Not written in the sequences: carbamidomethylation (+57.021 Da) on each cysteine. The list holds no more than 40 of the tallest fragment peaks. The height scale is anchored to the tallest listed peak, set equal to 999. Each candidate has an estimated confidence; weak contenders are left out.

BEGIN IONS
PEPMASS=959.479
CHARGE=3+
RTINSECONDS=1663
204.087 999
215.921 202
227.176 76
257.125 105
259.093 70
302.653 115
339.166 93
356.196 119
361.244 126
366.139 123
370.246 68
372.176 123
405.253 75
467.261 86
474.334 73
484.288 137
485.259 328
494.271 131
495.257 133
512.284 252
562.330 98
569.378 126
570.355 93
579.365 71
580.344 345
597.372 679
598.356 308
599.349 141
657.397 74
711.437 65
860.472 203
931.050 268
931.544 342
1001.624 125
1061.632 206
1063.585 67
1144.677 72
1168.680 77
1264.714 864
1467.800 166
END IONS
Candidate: none found
Precursor neutral mass: 2875.415 Da

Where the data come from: Sampled organism(s): Echinococcus multilocularis. Recorded for this sample: material: metacestode vesicle tissue; method: nanoLC C18, Q Exactive, data-dependent label-free. Enzymatic digestion was performed using trypsin. Fragmentation = HCD.